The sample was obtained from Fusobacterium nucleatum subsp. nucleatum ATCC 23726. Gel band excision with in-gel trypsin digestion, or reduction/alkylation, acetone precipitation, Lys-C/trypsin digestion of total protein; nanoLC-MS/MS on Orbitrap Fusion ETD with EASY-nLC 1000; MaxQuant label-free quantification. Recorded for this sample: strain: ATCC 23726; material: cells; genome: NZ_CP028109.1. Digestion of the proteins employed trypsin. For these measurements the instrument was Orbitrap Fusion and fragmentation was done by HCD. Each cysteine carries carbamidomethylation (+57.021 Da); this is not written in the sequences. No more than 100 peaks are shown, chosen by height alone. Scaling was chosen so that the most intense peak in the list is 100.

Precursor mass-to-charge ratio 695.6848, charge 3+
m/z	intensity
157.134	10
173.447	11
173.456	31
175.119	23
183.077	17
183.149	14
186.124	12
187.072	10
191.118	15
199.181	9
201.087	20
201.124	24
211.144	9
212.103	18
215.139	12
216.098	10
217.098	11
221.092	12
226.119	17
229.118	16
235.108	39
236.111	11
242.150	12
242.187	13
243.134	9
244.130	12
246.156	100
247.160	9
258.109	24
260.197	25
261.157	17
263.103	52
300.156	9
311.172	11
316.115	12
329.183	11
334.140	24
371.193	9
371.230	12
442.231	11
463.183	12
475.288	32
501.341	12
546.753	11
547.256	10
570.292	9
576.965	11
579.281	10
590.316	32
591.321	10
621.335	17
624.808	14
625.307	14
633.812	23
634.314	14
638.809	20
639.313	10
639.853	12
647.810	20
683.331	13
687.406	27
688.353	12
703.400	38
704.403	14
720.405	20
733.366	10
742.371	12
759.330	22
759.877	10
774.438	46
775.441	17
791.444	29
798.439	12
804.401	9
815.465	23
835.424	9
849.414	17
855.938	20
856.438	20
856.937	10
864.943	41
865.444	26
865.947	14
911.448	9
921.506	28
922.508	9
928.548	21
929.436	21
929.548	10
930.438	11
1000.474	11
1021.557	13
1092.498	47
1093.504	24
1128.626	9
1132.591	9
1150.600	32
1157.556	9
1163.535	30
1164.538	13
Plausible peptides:
  EAGVPILEPVGGHAVFLDAR + a calcium ion in place of two protons (+37.947 Da) (site open) (90%)
Organism: Fusobacterium nucleatum
Observed mass: 2084.033 Da
Annotated peaks: 246.156 = y2, 864.943 = y16^2, 791.444 = y7, 865.444 = y16^2 isotope, 258.109 = b3, 175.119 = y1, 856.438 = y16-18^2 isotope, 638.809 = b13-18^2, 720.405 = y6, 647.810 = b13^2, 201.087 = b2, 855.938 = y16-18^2, 183.077 = b2-18, 621.335 = y5, 865.947 = y16^2 2nd isotope, 683.331 = b14^2, 311.172 = y5^2, 759.877 = y14^2, 639.313 = b13-18^2 isotope, 856.937 = y16-18^2 2nd isotope, 1157.556 = b12, 247.160 = y2 isotope, 300.156 = internal LDA, 911.448 = b18-18^2
Probably co-isolated: YGITREEQDAFALDSQLK (3+, m/z 695.35): 221.092 = b2, 260.197 = y2, 475.288 = y4, 590.316 = y5, 703.400 = y6, 774.438 = y7, 849.414 = b7, 921.506 = y8, 1092.498 = b9, 1163.535 = b10